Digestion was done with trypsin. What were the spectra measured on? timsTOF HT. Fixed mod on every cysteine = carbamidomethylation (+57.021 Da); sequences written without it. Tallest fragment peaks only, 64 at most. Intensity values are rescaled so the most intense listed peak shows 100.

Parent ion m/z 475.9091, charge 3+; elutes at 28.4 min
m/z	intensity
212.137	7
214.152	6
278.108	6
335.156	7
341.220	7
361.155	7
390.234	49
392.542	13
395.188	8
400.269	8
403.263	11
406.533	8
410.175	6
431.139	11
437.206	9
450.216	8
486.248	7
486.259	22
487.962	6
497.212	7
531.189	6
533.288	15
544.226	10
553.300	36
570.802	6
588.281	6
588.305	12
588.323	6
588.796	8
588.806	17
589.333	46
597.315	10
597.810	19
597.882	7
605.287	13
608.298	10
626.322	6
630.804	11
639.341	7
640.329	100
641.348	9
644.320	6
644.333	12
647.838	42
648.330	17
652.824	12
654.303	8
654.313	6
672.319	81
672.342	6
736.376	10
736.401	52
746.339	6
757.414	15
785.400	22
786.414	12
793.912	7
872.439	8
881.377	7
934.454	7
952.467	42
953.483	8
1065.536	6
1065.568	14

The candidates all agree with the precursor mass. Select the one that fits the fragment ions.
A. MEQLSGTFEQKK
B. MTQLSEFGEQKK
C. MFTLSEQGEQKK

Which one? B, MTQLSEFGEQKK. The number of matched b and y ions is 2 for A, 9 for B and 3 for C.

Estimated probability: 0.99
Peak identities: b3 = 361.155, y3 = 403.263, y9 2+ = 533.288, y10-H2O 2+ = 588.305, y10-NH3 2+ = 588.796, y5 = 589.333, y10 2+ = 597.315, y11 2+ = 647.838, y6 = 736.401, y8-H2O = 934.454, y8 = 952.467, y9 = 1065.568